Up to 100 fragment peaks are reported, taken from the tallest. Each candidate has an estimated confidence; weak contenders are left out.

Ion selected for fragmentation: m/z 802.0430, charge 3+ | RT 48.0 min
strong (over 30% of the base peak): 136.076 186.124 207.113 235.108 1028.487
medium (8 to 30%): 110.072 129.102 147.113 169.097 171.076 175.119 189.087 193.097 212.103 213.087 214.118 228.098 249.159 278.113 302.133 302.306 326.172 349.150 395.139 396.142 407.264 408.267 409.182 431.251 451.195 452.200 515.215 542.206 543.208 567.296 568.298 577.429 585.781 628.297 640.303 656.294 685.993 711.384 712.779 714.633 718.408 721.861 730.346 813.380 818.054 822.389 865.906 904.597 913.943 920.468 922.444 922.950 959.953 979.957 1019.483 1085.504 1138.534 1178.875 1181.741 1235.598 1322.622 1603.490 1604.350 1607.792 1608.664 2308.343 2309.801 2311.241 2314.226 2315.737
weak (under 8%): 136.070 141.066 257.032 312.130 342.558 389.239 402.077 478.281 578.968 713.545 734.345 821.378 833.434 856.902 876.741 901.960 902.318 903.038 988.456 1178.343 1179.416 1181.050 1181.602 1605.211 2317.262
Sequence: AYNPDLSPSHSPSMSDSK(gg)LEK (99%)
Molecular formula: C101H158N28O38S | Calculated monoisotopic mass: 2403.1013 Da | Intensity explained: 49% | Protein's organism: Phaffia rhodozyma | Precursor neutral mass: 2403.107 Da | Specificity: one end was not made by the enzyme
Annotation:
* 110.07 = immonium H
* 129.10 = y1-H2O
* 136.08 = immonium Y
* 147.11 = y1
* 207.11 = a2
* 212.10 = int. NP
* 213.09 = int. PD
* 235.11 = b2
* 278.11 = int. YN
* 312.13 = int. SHS
* 326.17 = int. PDL
* 349.15 = b3
* 389.24 = y3
* 409.18 = int. SPSH
* 685.99 = y18 3+
* 718.41 = y5
* 730.35 = y12 2+
* 813.38 = y14-H2O 2+
* 822.39 = y14 2+
* 833.43 = y6
* 856.90 = y15-H2O 2+
* 865.91 = y15 2+
* 920.47 = y7
* 922.44 = y16 2+
* 922.95 = y16 2+ isotope
* 979.96 = y17 2+
* 1019.48 = y18-H2O 2+
* 1028.49 = y18 2+
* 1085.50 = y19 2+
* 1138.53 = y9
* 1235.60 = y10
* 1322.62 = y11

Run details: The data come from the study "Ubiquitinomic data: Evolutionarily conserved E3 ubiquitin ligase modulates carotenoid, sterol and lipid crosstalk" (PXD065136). Sample from Phaffia rhodozyma. Proteins were extracted from 12 h cultures in urea buffer, alkylated with iodoacetamide, digested with trypsin and desalted on C18. K-ε-GG peptides were enriched by antibody. Analysis used nanoLC C18 on a Q Exactive HF-X in positive mode, DDA top20 with HCD. Sample conditions: strain: CBS 6938; genotype: wild type; material: cells; time: 12 h culture; extract: K-ε-GG ubiquitin remnant peptide enrichment. Cleaved with trypsin. Mass spectrometer Q Exactive HF-X, fragmentation HCD.